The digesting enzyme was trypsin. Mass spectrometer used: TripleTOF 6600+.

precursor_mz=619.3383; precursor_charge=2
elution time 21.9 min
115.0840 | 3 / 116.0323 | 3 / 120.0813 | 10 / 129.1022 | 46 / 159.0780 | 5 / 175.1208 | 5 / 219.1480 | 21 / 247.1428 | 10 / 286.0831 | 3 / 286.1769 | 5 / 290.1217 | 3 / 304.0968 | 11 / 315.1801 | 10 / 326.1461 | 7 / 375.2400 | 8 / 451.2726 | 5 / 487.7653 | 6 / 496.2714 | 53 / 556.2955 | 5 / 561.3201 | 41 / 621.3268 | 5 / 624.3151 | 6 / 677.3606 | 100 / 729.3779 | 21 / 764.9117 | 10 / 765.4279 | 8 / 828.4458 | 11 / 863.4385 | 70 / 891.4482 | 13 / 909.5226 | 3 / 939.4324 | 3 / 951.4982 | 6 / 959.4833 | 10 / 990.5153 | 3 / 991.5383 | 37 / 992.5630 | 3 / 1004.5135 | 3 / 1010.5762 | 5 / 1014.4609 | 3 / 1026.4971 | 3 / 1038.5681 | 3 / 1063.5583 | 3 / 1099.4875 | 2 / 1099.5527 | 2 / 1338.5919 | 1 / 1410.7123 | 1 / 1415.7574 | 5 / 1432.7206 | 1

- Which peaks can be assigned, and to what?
  677.3606: y5; 863.4385: y6; 496.2714: y7^2; 561.3201: b4; 991.5383: y7; 219.1480: a2; 120.0813: imm. F; 247.1428: b2; 315.1801: int KW; 375.2400: b3; 487.7653: y7-NH3^2; 175.1208: y1; 451.2726: y3; 1063.5583: b8

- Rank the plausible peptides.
  #1 FVKWPEYIR: 98%

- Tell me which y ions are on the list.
  y1, y3, y5, y6 and y7.

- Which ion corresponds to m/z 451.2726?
  What appears at m/z 451.2726 is y3, namely the last 3 residues (YIR), charge 1+.

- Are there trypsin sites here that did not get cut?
  missed=1; after K3.

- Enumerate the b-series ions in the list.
  b2, b3, b4 and b8.